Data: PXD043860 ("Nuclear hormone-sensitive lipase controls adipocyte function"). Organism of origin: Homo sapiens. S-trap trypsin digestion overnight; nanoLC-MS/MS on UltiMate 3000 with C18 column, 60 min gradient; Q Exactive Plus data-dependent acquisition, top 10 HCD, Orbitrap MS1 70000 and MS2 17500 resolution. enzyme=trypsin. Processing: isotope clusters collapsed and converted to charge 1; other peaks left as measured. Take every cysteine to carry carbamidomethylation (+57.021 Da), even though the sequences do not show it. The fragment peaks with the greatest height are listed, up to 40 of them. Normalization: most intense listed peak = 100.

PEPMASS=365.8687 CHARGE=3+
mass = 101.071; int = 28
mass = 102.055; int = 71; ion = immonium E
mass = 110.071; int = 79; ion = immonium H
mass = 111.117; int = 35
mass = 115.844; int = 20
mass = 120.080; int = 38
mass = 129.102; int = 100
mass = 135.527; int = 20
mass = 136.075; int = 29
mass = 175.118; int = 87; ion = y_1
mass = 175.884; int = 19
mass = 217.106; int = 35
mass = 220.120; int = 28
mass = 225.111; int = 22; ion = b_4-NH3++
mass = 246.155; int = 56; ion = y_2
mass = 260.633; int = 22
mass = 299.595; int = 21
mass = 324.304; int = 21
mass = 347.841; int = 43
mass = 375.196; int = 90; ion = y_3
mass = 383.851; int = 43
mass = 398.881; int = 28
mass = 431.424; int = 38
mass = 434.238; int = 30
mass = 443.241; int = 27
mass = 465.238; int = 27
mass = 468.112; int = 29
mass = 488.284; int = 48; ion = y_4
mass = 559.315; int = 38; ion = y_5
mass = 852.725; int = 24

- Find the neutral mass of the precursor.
  1094.584 Da, i.e. (m/z − 1.00728) × 3.

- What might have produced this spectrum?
  KAHEAALEAR - confident

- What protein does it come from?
  ELKS/Rab6-interacting/CAST family member 1 (ERC1, Q8IUD2), residues 719 to 728.

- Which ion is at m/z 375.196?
  The peak at m/z 375.196 is y_3: the last 3 residues (EAR), charge 1+.

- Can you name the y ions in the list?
  y1, y2, y3, y4 and y5.

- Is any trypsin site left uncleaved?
  Missed cleavage count: 1; located after K1.